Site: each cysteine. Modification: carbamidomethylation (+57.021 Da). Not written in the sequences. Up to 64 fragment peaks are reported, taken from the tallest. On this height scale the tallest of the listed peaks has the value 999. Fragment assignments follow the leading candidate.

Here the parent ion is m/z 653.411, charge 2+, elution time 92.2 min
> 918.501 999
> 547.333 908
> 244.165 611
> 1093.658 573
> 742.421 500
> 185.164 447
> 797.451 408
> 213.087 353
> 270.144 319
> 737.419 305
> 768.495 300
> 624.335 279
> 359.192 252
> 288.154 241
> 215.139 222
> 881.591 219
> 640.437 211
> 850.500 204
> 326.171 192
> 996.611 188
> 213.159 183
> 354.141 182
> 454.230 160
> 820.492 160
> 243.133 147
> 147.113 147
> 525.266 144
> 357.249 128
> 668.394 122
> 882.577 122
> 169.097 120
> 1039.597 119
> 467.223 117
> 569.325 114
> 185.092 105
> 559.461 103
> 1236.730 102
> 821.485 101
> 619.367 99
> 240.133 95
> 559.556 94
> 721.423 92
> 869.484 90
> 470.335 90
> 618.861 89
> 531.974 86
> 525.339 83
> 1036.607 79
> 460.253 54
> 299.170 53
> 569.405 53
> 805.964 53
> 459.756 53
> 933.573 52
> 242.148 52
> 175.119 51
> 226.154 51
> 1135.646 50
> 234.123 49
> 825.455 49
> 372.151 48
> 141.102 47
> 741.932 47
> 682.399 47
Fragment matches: y1 (147.113); y2 (244.165); y3 (357.249); y4 (470.335); y5 (569.405); y6 (640.437); y7 (768.495); y9 (996.611); y10 (1093.658); y10++ (547.333); b2 (213.159); b7 (737.419); y2-H2O (226.154); a2 (185.164); internal QAV (299.170); internal LPN[+0.9840] (326.171); internal PN[+0.9840]IQ (454.230); internal PN[+0.9840]IQA (525.266); internal PN[+0.9840]IQAV (624.335)
Peptide call: VLPN[+0.9840]IQAVLLPK, very strong, 99%
Calculated monoisotopic mass: 1304.8068 Da
Intensity explained: 43%
Backbone bonds with an ion: 9 of 11
Precursor neutral mass: 1304.807 Da
Residues the ladder does not order: V1-L2, N4-I5

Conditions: Sample organism: Homo sapiens. The sample: strain: NB4; material: cells; medium: RPMI-1640; method: label-free nanoLC-MS/MS, Q Exactive, Top10 HCD. Fragmentation type: HCD.